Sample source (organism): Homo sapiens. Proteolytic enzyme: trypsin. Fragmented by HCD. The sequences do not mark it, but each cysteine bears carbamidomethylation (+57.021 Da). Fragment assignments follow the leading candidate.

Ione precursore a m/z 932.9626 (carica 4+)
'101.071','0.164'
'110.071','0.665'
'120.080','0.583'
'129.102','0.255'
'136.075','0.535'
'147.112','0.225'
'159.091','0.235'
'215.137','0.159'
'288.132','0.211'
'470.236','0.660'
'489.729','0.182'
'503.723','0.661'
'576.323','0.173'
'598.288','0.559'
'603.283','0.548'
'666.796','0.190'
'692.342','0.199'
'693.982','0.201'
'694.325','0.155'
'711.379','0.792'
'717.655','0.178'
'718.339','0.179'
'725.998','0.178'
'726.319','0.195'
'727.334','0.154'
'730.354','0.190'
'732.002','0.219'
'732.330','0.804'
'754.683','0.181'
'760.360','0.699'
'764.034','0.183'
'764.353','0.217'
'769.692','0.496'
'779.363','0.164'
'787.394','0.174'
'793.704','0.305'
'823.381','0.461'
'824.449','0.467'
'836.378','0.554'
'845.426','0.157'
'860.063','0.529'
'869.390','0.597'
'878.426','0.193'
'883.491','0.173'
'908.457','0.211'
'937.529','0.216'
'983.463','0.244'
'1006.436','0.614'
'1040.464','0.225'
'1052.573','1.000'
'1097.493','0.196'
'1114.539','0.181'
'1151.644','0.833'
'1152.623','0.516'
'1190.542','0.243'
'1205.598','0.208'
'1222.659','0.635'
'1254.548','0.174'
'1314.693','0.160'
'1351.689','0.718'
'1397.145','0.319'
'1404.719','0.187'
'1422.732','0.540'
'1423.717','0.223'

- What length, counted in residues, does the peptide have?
  33 amino acid residues.

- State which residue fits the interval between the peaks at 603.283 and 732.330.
  The residue mass of glutamate (E) is 129.043, which matches the gap of 129.047.

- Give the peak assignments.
    147.112 y1 +K
  470.236 y4 +HAD
  598.288 y5 +Q
  711.379 y6 +L
  824.449 y7 +L
  937.529 y8 +L
  1052.573 y9 +D
  1151.644 y10 +V
  576.323 y10++
  1222.659 y11 +A
  1351.689 y12 +E
  1422.732 y13 +A
  908.457 y25+++
  603.283 b5
  732.330 b6 +E
  869.390 b7 +H
  1006.436 b8 +H
  503.723 b8++
  730.354 b12++
  823.381 b14++ +AD
  1040.464 b18++
  693.982 b18+++
  1097.493 b19++ +N
  732.002 b19+++
  769.692 b20+++ +L
  836.378 b22+++ +AE
  860.063 b23+++ +A
  129.102 y1-H2O
  1404.719 y13-H2O
  101.071 immonium Q
  110.071 immonium H
  120.080 immonium F
  136.075 immonium Y

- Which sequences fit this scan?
  FRPSDEHHPEVKADGYVDNLAEAVDLLLQHADK
Chance of being right: 0.99

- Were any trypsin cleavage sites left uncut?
  1 missed: after K12.